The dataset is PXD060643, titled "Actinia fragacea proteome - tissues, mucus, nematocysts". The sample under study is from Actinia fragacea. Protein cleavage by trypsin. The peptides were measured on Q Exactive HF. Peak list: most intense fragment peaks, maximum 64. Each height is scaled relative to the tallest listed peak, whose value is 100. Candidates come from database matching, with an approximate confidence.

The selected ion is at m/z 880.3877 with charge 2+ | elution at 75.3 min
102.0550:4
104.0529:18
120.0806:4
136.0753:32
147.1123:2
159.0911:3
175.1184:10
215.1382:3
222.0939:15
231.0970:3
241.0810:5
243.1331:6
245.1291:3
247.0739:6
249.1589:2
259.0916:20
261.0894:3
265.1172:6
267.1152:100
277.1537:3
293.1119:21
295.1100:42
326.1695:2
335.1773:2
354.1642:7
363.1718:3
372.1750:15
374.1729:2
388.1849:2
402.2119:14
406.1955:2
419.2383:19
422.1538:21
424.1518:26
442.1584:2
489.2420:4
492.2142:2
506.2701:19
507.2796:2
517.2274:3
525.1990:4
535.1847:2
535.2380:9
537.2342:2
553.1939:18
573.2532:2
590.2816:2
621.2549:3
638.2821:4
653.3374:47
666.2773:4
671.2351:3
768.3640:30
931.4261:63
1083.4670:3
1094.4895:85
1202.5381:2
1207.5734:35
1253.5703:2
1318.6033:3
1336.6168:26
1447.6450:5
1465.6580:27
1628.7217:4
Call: MYEELYYDFSPFR
P(correct): 99%
PTMs: none | Formula: C84H110N16O24S | Theoretical neutral mass: 1758.7600 Da | Precursor error: +0.5 ppm | Bonds covered: 11 of 12 | Protein: DELTA-actitoxin-Afr1c (A0A515MEN7) | Residues the ladder does not order: P11-F12
Peak labels:
m/z 175.1184: y1
m/z 419.2383: y3
m/z 506.2701: y4
m/z 653.3374: y5
m/z 768.3640: y6
m/z 931.4261: y7
m/z 1094.4895: y8
m/z 1207.5734: y9
m/z 1336.6168: y10
m/z 1465.6580: y11
m/z 1628.7217: y12
m/z 295.1100: b2
m/z 424.1518: b3
m/z 553.1939: b4
m/z 666.2773: b5
m/z 402.2119: y3-NH3
m/z 489.2420: y4-NH3
m/z 1318.6033: y10-H2O
m/z 1447.6450: y11-H2O
m/z 535.1847: b4-H2O
m/z 267.1152: a2
m/z 525.1990: a4
m/z 638.2821: a5
m/z 215.1382: int EL-CO
m/z 231.0970: int EE-CO
m/z 241.0810: int EE-H2O
m/z 243.1331: int EL
m/z 245.1291: int PF
m/z 249.1589: int LY-CO
m/z 259.0916: int EE
m/z 265.1172: int YE-CO
m/z 277.1537: int LY
m/z 293.1119: int YE
m/z 354.1642: int EEL-H2O
m/z 372.1750: int EEL
m/z 388.1849: int ELY-H2O
m/z 406.1955: int ELY
m/z 422.1538: int YEE
m/z 442.1584: int YYD
m/z 535.2380: int YEEL
m/z 102.0550: imm(E)
m/z 104.0529: imm(M)
m/z 120.0806: imm(F)
m/z 136.0753: imm(Y)